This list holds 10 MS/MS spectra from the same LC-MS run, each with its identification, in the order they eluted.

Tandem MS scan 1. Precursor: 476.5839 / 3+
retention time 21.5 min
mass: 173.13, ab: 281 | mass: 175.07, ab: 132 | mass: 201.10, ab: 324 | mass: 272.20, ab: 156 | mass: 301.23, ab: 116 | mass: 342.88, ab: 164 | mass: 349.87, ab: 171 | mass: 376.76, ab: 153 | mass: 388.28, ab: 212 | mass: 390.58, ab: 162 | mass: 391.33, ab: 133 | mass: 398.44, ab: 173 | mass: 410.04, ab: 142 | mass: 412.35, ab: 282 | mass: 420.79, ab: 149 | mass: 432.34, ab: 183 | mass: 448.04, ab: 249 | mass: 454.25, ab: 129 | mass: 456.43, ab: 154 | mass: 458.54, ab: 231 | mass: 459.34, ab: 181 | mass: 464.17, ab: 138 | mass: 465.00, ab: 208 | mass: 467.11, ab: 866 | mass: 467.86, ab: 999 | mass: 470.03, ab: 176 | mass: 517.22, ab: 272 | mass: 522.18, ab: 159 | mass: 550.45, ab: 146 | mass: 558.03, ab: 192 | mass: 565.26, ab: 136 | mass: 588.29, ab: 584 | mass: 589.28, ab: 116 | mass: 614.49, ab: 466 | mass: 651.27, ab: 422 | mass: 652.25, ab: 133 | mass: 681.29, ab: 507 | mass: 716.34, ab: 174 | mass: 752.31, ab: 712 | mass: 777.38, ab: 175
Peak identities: 173.13 a2 | 175.07 y1 | 201.10 b2 | 301.23 a3 | 388.28 y3 | 420.79 b7^2 | 432.34 y7^2 | 456.43 b8^2 | 517.22 y4 | 550.45 y9^2 | 565.26 b5 | 588.29 y5 | 589.28 y5 M+1 | 614.49 y10^2 | 716.34 y6
Candidate: AEKHVFQAEVNR (prob. 99%)
Cleavages seen: 8 of 11
Precursor neutral mass: 1426.730 Da

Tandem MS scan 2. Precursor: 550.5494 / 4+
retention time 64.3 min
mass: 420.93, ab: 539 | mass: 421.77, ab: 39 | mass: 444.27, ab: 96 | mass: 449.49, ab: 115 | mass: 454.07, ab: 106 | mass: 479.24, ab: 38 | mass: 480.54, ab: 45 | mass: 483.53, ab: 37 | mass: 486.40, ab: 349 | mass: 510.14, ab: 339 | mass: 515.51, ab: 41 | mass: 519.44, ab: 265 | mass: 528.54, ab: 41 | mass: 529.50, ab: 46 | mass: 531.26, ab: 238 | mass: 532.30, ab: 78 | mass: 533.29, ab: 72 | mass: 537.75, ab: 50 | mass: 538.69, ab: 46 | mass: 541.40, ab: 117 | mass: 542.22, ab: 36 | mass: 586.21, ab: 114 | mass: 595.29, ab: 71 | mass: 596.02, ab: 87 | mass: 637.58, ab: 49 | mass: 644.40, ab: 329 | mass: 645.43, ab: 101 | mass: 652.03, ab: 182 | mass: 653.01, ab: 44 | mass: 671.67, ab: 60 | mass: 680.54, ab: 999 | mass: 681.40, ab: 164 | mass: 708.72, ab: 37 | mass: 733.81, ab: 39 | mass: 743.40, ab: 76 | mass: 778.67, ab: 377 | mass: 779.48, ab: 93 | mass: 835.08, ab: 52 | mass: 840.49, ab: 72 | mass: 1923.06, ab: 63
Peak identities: 420.93 y8^2 | 444.27 y4 | 449.49 y9^2 | 454.07 b14^3 | 486.40 b15^3 | 519.44 b16^3 | 531.26 y5 | 532.30 y5 M+1 | 537.75 b11^2 | 586.21 b18^3 or b12-H2O^2 | 595.29 b12^2 | 644.40 y6 | 645.43 y6 M+1 | 652.03 b13^2 | 680.54 b14^2 | 743.40 y7 | 778.67 b16^2 | 835.08 b17^2 | 840.49 y8
Candidate: LKVNAGHEPGADLGPVISPEAK (prob. 90%)
Cleavages seen: 8 of 21
Precursor neutral mass: 2198.168 Da

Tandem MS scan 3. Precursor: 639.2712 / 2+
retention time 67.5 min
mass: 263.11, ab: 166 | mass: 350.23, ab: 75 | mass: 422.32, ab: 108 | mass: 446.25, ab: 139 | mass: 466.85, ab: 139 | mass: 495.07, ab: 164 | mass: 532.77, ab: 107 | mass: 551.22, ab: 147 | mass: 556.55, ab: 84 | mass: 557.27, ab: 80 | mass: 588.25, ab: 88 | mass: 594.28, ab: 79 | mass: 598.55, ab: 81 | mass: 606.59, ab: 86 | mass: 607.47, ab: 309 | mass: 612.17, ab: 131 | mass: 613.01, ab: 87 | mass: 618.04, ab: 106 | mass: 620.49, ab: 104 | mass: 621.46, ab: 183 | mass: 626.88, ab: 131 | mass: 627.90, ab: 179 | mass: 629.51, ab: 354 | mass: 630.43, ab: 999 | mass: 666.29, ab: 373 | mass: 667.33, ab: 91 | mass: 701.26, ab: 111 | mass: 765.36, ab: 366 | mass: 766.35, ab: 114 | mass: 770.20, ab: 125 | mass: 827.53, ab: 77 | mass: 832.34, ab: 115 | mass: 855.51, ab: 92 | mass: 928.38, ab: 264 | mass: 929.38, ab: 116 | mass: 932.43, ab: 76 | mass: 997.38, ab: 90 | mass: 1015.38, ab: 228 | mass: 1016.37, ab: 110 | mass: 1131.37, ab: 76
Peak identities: 263.11 b2 | 350.23 b3 | 422.32 y3 | 495.07 b4-H2O | 551.22 y4 | 594.28 b5-H2O | 612.17 b5 | 630.43 prec-H2O^2 | 666.29 y5 | 667.33 y5 M+1 | 765.36 y6 | 766.35 y6 M+1 | 928.38 y7 | 929.38 y7 M+1 | 1015.38 y8 | 1016.37 y8 M+1 | 1131.37 b9
Candidate: M(+15.99)DSYVDEFQK (prob. 99%)
Cleavages seen: 7 of 9
Precursor neutral mass: 1276.528 Da

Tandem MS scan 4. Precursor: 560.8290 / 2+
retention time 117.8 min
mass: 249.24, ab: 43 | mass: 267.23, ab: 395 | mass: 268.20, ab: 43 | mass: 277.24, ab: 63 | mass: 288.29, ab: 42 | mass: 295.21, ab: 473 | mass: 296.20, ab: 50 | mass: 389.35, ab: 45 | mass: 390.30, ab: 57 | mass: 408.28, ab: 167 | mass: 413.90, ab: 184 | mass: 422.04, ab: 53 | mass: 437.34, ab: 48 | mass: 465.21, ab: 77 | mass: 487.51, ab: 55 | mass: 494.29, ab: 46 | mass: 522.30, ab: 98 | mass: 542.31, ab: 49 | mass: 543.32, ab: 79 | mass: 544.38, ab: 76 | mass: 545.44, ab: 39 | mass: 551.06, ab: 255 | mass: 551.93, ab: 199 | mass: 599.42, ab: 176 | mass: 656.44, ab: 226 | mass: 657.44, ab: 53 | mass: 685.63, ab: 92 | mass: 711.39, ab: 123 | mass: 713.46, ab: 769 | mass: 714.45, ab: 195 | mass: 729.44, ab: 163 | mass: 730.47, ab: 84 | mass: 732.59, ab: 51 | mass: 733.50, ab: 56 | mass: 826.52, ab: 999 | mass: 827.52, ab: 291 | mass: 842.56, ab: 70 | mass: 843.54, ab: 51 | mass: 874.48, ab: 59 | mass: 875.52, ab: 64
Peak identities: 267.23 a2 | 277.24 b2-H2O | 288.29 y2 | 295.21 b2 | 389.35 y3 | 390.30 b3-H2O | 408.28 b3 | 413.90 y8^2 | 437.34 a4 | 465.21 b4 | 487.51 y9^2 | 494.29 a5 | 522.30 b5 | 599.42 y5 | 656.44 y6 | 657.44 y6 M+1 | 713.46 y7 | 826.52 y8 | 827.52 y8 M+1
Candidate: FFLGGPLTLR (prob. 99%)
Cleavages seen: 7 of 9
Precursor neutral mass: 1119.643 Da

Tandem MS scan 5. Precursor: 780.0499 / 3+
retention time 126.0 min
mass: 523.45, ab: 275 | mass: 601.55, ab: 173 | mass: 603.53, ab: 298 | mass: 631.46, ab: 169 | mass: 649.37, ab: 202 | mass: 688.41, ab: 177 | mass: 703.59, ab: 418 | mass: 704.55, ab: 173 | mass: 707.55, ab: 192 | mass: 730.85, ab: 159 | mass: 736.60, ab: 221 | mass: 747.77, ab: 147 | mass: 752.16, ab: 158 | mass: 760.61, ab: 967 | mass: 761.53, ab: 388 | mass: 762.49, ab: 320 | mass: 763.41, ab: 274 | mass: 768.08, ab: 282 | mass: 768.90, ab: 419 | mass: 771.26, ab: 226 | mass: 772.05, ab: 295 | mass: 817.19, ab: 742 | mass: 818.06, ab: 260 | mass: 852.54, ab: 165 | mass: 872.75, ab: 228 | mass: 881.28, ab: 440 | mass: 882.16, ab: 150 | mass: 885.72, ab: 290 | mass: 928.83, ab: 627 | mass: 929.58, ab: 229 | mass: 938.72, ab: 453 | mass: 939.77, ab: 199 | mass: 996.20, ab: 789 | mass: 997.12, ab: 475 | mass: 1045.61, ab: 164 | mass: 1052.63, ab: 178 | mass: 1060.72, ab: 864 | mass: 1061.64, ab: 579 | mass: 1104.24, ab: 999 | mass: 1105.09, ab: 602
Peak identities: 523.45 y9^2 | 603.53 y10^2 | 688.41 y6 | 703.59 y12^2 | 707.55 y18^3 | 736.60 y19^3 | 760.61 y13^2 | 817.19 y14^2 | 881.28 y15^2 | 938.72 y16^2 | 996.20 y17^2 | 1045.61 y9 | 1060.72 y18^2 | 1104.24 y19^2
Candidate: MSEDDQLNSLC(+57.02)PFLLSVNKK (prob. 99%)
Cleavages seen: 11 of 19
Precursor neutral mass: 2337.128 Da

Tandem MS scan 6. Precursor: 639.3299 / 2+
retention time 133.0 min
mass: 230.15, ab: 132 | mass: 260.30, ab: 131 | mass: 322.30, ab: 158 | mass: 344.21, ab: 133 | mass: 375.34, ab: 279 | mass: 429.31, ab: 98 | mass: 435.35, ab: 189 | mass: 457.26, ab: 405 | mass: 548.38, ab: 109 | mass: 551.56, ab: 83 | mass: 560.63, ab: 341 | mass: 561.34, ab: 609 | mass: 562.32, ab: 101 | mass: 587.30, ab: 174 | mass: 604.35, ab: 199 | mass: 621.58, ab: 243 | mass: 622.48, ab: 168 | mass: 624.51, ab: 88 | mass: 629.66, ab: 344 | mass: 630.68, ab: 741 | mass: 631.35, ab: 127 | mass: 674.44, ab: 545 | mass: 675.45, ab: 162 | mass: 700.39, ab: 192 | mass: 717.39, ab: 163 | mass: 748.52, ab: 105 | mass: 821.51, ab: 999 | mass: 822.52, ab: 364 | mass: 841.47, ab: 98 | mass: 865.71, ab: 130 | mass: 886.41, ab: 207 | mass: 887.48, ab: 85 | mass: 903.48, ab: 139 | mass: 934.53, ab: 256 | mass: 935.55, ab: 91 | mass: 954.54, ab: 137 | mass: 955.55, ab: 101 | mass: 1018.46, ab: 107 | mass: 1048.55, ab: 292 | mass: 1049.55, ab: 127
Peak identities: 230.15 b2 | 260.30 y2 | 344.21 b3 | 375.34 y3 | 429.31 a4 | 457.26 b4 | 561.34 y4 | 562.32 y4 M+1 | 587.30 b5-NH3 | 604.35 b5 | 630.68 prec-H2O^2 | 674.44 y5 | 675.45 y5 M+1 | 700.39 b6-NH3 | 717.39 b6 | 821.51 y6 | 822.52 y6 M+1 | 886.41 b7-NH3 | 887.48 b7-NH3 M+1 | 903.48 b7 | 934.53 y7 | 935.55 y7 M+1 | 1018.46 b8 | 1048.55 y8 | 1049.55 y8 M+1
Candidate: NDNLFLWDIK (prob. 99%)
Cleavages seen: 7 of 9
Precursor neutral mass: 1276.645 Da

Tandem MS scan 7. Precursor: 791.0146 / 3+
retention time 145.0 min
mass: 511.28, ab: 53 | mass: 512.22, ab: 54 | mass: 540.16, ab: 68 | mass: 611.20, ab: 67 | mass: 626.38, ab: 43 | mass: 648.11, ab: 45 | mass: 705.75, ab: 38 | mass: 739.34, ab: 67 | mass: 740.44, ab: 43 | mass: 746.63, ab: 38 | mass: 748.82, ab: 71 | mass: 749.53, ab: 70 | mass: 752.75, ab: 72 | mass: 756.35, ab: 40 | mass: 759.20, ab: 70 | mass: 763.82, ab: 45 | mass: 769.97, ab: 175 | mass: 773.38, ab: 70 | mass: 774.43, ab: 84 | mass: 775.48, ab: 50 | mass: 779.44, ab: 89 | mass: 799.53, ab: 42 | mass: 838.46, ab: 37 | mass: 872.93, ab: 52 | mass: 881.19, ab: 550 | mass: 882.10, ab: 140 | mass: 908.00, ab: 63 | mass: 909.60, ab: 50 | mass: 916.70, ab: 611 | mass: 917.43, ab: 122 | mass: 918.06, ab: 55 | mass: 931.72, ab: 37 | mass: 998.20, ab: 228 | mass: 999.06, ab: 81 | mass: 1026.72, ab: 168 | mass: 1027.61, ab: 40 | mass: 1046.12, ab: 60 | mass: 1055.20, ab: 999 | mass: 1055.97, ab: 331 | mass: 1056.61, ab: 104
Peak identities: 511.28 y4 | 540.16 b5 | 611.20 b6 | 626.38 y5 | 739.34 y6 | 748.82 y13^2 | 756.35 b7-H2O | 774.43 b7 | 775.48 b7 M+1 | 799.53 y14^2 | 838.46 y7 | 881.19 y15^2 | 909.60 y8 | 916.70 y16^2 | 998.20 y17^2 | 1026.72 y18^2 | 1055.20 y19^2
Candidate: DM(+15.99)GGYAYTSDFTHAVIDNLQH (prob. 99%)
Cleavages seen: 12 of 20
Precursor neutral mass: 2370.022 Da

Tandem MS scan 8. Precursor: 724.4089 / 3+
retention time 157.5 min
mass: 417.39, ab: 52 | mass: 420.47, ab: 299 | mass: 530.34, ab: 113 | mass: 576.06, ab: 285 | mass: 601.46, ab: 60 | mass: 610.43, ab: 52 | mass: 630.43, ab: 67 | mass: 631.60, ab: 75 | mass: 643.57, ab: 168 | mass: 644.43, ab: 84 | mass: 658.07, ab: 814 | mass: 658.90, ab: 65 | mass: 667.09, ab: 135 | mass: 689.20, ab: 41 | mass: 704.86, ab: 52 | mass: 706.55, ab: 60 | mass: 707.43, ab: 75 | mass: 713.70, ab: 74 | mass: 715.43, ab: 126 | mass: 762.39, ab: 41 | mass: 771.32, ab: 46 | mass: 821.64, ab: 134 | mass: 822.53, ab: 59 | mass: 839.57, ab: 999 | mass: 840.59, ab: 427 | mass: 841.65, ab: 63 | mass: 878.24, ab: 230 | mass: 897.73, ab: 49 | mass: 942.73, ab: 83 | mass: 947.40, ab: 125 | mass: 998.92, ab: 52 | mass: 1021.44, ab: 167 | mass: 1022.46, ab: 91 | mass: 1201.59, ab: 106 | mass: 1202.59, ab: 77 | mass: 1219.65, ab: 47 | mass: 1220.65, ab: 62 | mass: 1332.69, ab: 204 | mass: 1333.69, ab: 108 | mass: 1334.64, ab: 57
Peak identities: 420.47 y7^2 | 530.34 y4 | 576.06 y10^2 | 601.46 b11-H2O^2 | 610.43 b11^2 | 630.43 b6 | 631.60 y11-H2O^2 | 643.57 y5 | 644.43 y5 M+1 | 658.07 b12-H2O^2 | 667.09 b12^2 | 706.55 b13-H2O^2 | 715.43 b13^2 | 771.32 y13^2 | 821.64 b15^2 or y7-H2O | 839.57 y7 | 840.59 y7 M+1 | 878.24 y15^2 or b16^2 | 942.73 b17^2 | 947.40 y17-H2O^2 or y17-NH3^2 | 1021.44 b9 | 1022.46 b9 M+1 | 1201.59 b11-H2O | 1219.65 b11 | 1332.69 b12 | 1333.69 b12 M+1
Candidate: FLVGNVDFEPTIPVLLELR (prob. 90%)
Cleavages seen: 8 of 18
Precursor neutral mass: 2170.205 Da

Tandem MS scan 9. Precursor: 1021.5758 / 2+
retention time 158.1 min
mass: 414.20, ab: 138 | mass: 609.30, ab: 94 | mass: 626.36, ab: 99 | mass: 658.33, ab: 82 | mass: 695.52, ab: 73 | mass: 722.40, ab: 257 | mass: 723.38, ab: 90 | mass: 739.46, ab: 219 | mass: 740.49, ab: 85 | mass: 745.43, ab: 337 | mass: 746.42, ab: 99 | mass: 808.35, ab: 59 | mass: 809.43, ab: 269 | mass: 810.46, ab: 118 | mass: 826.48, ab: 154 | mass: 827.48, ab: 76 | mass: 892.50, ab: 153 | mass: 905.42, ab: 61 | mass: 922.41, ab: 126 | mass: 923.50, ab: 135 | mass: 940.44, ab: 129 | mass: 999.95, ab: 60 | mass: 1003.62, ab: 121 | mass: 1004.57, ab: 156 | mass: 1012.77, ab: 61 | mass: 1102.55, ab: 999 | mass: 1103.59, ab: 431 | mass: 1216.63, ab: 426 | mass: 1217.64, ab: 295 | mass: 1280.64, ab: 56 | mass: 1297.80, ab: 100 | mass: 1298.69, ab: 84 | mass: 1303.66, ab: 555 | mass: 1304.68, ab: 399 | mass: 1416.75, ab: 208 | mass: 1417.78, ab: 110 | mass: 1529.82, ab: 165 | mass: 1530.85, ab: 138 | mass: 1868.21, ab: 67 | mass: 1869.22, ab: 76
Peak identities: 414.20 b3 | 609.30 b5-NH3 | 626.36 b5 | 658.33 y5 | 722.40 b6-NH3 | 723.38 b6-NH3 M+1 | 739.46 b6 | 740.49 b6 M+1 | 745.43 y6 | 746.42 y6 M+1 | 808.35 b7-H2O | 809.43 b7-NH3 | 810.46 b7-NH3 M+1 | 826.48 b7 | 827.48 b7 M+1 | 892.50 y7 | 922.41 b8-H2O | 923.50 b8-NH3 | 940.44 b8 | 1012.77 prec-H2O^2 | 1102.55 y9 | 1103.59 y9 M+1 | 1216.63 y10 | 1217.64 y10 M+1 | 1280.64 b11-NH3 | 1297.80 b11 | 1298.69 b11 M+1 | 1303.66 y11 | 1304.68 y11 M+1 | 1416.75 y12 | 1417.78 y12 M+1 | 1529.82 y13 | 1530.85 y13 M+1 | 1868.21 b16 | 1869.22 b16 M+1
Candidate: NWLVLLSNPLFSEQLLR (prob. 99%)
Cleavages seen: 10 of 16
Species: Magallana gigas
Precursor neutral mass: 2041.137 Da

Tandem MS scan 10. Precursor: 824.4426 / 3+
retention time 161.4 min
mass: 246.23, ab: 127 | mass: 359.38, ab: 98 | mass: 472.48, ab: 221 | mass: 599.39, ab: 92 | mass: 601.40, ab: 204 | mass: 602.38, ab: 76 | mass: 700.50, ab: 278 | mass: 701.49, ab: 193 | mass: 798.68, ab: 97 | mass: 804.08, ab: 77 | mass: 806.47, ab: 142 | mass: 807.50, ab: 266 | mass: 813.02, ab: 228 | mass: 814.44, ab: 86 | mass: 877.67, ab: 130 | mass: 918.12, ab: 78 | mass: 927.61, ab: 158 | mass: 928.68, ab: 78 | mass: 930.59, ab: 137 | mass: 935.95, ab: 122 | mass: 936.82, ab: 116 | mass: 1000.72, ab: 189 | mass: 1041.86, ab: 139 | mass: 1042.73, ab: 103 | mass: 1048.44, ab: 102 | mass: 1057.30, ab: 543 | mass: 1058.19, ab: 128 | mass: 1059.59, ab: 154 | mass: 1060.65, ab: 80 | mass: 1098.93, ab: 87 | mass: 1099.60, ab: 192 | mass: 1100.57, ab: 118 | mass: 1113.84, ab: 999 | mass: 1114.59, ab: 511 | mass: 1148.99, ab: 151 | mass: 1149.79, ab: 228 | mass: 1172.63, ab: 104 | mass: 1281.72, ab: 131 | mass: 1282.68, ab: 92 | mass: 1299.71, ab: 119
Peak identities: 246.23 y2 | 359.38 y3 | 472.48 y4 | 599.39 b6 | 601.40 y5 | 602.38 y5 M+1 | 700.50 y6 | 813.02 b15-H2O^2 | 877.67 b16-H2O^2 | 930.59 y8 | 935.95 b17^2 | 1000.72 b18^2 | 1057.30 b19^2 | 1059.59 y9 | 1060.65 y9 M+1 | 1099.60 b10 | 1100.57 b10 M+1 | 1113.84 b20^2 | 1172.63 y10 | 1281.72 b12-H2O | 1282.68 b12-H2O M+1 | 1299.71 b12
Candidate: GTVIDIEEEISILETEVEILAR (prob. 99%)
Cleavages seen: 10 of 21
Precursor neutral mass: 2470.306 Da

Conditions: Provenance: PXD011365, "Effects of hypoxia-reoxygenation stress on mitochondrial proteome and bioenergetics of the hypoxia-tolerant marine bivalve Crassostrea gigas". The sample was prepared from Magallana gigas. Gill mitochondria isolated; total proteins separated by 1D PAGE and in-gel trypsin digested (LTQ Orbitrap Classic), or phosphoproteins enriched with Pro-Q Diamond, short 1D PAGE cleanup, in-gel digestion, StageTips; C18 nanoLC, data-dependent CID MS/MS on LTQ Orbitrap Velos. Sample conditions: material: gill mitochondria; extract: phosphoprotein-enriched mitochondrial proteins. The peptides come from proteins digested with trypsin. Fragmentation | CID. Fragments were measured at unit resolution, so match them within 0.5 m/z.